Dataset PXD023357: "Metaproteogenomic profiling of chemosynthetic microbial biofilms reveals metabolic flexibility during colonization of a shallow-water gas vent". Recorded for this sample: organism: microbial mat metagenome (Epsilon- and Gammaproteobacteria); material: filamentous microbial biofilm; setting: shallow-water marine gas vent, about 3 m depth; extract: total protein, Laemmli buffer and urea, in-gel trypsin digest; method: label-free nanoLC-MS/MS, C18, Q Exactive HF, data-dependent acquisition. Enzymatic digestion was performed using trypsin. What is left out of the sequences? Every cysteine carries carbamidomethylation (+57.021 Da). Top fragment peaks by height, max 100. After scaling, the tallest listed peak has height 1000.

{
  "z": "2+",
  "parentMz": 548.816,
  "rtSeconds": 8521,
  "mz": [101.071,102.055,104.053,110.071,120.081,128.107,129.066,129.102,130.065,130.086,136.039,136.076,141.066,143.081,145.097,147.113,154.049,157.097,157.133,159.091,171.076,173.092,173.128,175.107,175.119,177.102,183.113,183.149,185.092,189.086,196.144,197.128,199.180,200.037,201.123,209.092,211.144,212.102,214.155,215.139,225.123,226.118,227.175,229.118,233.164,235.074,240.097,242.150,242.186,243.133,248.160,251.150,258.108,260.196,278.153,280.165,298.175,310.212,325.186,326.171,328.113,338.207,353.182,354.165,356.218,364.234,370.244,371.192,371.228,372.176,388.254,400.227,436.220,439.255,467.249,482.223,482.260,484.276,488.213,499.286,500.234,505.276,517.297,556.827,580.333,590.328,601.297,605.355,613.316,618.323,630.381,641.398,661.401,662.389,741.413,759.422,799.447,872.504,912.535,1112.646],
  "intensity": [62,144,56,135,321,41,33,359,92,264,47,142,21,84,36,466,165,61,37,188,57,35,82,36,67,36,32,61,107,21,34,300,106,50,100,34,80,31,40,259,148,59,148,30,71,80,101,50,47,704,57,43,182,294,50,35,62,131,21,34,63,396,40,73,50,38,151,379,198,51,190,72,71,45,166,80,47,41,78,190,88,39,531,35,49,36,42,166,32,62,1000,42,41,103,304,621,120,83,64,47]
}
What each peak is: 101.071 is Imm-Q, 102.055 is Imm-E, 129.102 is y1-18, 130.086 is y1-17, 147.113 is y1, 197.128 is a2, 199.180 is int. LL-28, 214.155 is int. QI-28, 215.139 is int. LE-28, 225.123 is b2, 227.175 is int. LL, 240.097 is int. EQ-18, 242.150 is int. QI, 242.186 is y2-18, 243.133 is int. LE, 258.108 is int. EQ, 260.196 is y2, 310.212 is a3, 338.207 is b3, 353.182 is int. LEQ-18, 354.165 is int. ELE-18, 356.218 is int. LLE, 370.244 is y3-18, 371.192 is int. LEQ, 371.228 is y3-17, 372.176 is int. ELE, 388.254 is y3, 439.255 is a4, 467.249 is b4, 484.276 is int. LEQI, 499.286 is y4-18, 500.234 is int. ELEQ, 517.297 is y4, 580.333 is b5, 630.381 is y5, 741.413 is y6-18, 759.422 is y6, 872.504 is y7
First choice: (pyro)-QLLELEQIK - 99%
Matched intensity: 67%; Backbone bonds with an ion: 7 of 8; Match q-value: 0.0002; Residues the ladder does not order: Q1-L2